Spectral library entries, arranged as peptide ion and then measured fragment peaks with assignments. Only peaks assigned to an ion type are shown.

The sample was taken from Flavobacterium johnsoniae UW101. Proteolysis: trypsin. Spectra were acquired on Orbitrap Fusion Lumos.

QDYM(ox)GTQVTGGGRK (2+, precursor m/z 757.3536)
(748.8455, 100) = prec-NH3^2+
(960.5190, 94) = y10
(575.3243, 76) = y6
(748.3511, 59) = prec-H2O^2+
(136.0749, 52) = immonium Y
(129.1016, 42) = y1-H2O
(802.4514, 39) = y8
(474.2768, 37) = y5
(674.3925, 35) = y7
(725.3565, 30) = prec-CH4SO^2+
(244.0920, 23) = b2
(684.2996, 22) = b13^2+
(1107.5513, 21) = y11
(635.8130, 21) = y12^2+
(226.0814, 20) = b2-H2O
(407.1550, 18) = b3
(1043.5596, 18) = y11-CH4SO
(684.8100, 14) = y13-NH3^2+
(386.2035, 14) = internal GTQV
(227.0652, 14) = b2-NH3
(537.1636, 13) = b4-NH3
(379.1608, 13) = a3
(390.1267, 13) = b3-NH3
Chance of being right: 0.99